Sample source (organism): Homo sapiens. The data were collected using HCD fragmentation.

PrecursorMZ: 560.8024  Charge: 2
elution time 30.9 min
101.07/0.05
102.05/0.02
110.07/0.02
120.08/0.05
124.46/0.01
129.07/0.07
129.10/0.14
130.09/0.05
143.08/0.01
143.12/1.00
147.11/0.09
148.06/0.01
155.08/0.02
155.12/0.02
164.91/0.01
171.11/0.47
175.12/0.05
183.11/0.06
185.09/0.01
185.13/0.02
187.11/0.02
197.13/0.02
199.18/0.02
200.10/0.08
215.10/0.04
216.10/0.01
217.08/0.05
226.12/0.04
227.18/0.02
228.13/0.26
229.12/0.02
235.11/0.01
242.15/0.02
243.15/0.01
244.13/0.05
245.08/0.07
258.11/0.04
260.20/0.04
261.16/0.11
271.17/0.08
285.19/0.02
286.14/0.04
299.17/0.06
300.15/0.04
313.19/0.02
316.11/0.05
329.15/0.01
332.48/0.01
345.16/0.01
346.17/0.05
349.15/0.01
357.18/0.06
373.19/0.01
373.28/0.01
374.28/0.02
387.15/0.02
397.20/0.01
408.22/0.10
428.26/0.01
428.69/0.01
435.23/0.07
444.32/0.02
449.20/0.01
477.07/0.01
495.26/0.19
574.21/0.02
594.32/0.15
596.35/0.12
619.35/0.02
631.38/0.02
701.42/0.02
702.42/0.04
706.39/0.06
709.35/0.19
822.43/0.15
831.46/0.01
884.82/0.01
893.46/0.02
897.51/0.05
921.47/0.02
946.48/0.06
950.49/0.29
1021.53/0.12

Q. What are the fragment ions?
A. 147.11 [y1]; 261.16 [y2]; 408.22 [y3]; 495.26 [y4]; 594.32 [y5]; 709.35 [y6]; 822.43 [y7]; 950.49 [y9]; 1021.53 [y10]; 171.11 [b2]; 228.13 [b3]; 299.17 [b4]; 129.10 [y1-H2O]; 130.09 [y1-NH3]; 243.15 [y2-H2O]; 244.13 [y2-NH3]; 346.17 [y6-H2O(2+)]; 143.12 [a2]; 271.17 [a4]; 101.07 [internal AG-CO]; 129.07 [internal AG]; 185.13 [internal AL]; 187.11 [internal VS]; 200.10 [internal AGA]; 215.10 [internal DV]; 229.12 [internal LD]; 235.11 [internal SF]; 242.15 [internal GAL]; 300.15 [internal ALD]; 313.19 [internal AGAL]; 349.15 [internal SFN]; 357.18 [internal GALD]; 449.20 [internal DVSF]; 120.08 [immonium F]

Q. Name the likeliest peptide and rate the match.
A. VAGALDVSFNK, 99%

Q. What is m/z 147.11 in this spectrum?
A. m/z 147.11 represents y1, namely the last residue (K), charge 1+.

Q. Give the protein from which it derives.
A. COP9 signalosome complex subunit 8 (COPS8, Q99627), residues 168 to 178.

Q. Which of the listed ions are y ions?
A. y1, y2, y3, y4, y5, y6, y7, y9 and y10.